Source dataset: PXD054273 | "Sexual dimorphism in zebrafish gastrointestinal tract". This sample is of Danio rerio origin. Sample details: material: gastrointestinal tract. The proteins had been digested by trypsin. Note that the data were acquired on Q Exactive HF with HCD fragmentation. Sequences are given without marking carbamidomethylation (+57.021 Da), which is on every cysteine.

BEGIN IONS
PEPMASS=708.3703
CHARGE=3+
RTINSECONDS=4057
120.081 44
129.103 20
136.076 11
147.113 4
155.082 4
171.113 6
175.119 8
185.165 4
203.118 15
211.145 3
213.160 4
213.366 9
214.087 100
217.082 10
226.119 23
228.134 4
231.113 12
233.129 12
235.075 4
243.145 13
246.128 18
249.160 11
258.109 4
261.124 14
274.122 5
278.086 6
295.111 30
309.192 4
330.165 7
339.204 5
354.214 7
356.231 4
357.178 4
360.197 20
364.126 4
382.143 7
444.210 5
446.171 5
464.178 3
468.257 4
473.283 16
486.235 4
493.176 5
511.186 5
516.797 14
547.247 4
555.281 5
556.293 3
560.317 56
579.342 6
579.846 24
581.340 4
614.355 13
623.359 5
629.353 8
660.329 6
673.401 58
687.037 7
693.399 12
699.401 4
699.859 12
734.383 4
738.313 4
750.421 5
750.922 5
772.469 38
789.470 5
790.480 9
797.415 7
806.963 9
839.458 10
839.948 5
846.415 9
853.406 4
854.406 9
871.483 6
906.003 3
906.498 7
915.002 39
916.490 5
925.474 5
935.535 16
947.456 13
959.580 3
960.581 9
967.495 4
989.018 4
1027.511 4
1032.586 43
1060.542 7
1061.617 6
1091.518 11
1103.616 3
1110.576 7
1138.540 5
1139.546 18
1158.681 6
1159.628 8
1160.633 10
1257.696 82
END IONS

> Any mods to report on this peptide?
Yep: oxidation on M2.

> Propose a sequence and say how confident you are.
1) FM[+15.9949]SELNKPGAPYVLSLANR (prob. 99%)

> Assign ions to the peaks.
y1 +R (175.119), y3 +AN (360.197), y4 +L (473.283), y5 +S (560.317), y6 +L (673.401), y7 +V (772.469), y8 +Y (935.535), y9 +P (1032.586), y9^2 (516.797), y10 +A (1103.616), y11 +G (1160.633), y12 +P (1257.696), y12^2 (629.353), y13^2 +K (693.399), y14^2 +N (750.421), y15^2 +L (806.963), y16^2 +E (871.483), y17^2 +S (915.002), b2 +FM[+15.9949] (295.111), b3 +S (382.143), b4 +E (511.186), b6 +LN (738.313), b10 (1091.518), y17-H2O^2 (906.003), b2-CH4SO (231.113), b4-H2O (493.176), p-CH4SO^3 (687.037), internal PG (155.082), internal VL-CO (185.165), internal VL (213.160), internal SE (217.082), internal PGA (226.119), internal LN (228.134), internal PY-CO (233.129), internal M[+15.9949]S (235.075), internal NK (243.145), internal PY (261.124), internal SEL (330.165), internal KPGA (354.214), internal LNK (356.231), internal ELN (357.178), internal SELN (444.210), internal PGAPY (486.235), F immonium (120.081), Y immonium (136.076), y14^2 iso1 (750.922)

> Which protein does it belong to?
Serpin B6 (zgc:173729, A7MCE3), residues 131 to 149 (shared; other genes: 1).